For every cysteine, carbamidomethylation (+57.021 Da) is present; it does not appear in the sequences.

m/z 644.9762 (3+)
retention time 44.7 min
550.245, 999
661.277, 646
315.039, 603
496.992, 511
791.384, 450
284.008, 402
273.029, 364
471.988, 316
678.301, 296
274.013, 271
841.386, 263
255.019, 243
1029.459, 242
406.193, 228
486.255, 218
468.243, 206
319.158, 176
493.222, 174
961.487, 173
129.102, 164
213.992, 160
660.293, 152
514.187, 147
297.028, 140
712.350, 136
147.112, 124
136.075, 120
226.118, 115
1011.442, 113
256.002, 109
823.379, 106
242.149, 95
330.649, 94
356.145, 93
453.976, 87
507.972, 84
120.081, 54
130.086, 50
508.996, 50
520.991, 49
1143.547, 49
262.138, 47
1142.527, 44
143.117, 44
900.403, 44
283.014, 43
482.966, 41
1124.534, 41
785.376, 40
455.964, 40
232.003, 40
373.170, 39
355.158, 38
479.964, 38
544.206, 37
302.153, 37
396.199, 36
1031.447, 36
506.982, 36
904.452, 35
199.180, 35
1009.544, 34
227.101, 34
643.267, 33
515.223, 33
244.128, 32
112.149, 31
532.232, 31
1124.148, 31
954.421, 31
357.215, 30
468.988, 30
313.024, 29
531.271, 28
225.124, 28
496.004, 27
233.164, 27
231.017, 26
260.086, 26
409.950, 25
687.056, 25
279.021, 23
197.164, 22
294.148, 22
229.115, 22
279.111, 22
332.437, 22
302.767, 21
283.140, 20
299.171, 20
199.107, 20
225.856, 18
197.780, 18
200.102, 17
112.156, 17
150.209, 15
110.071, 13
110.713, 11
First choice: (ac)-SDKLPEEMGLLQGSSGDK, very strong
Modified residues: acetylation on the N-terminus; Calculated monoisotopic mass: 1931.9146 Da; Share of listed intensity explained: 54%; From protein: Cell surface glycoprotein MUC18 (MCAM, P43121); Protein positions: 614-631; Protein's organism: Homo sapiens; Observed mass: 1931.907 Da; Stretches of unproven order: S1-K3, P5-E6
Assignments:
- y1, 147.112
- y2, 262.138
- y3, 319.158
- y4, 406.193
- y5, 493.222
- y6, 550.245
- y7, 678.301
- y8, 791.384
- y8^2, 396.199
- y9, 904.452
- y10, 961.487
- b3, 373.170
- b4, 486.255
- b6, 712.350
- b7, 841.386
- b9, 1029.459
- b9^2, 515.223
- b10, 1142.527
- y1-18, 129.102
- y1-17, 130.086
- y2-18, 244.128
- y6-18, 532.232
- y7-18, 660.293
- y7-17, 661.277
- y7-18^2, 330.649
- b3-18, 355.158
- b3-17, 356.145
- b4-18, 468.243
- b7-18, 823.379
- b8-18, 954.421
- b9-18, 1011.442
- b10-18, 1124.534
- int PE-28, 199.107
- int PE, 227.101
- int LQ, 242.149
- int SGD, 260.086
- int LQG, 299.171
- int MGL, 302.153
- int PEEMG, 544.206

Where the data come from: Species of origin: Homo sapiens. The digest was prepared with trypsin. Precursor fragmentation: HCD.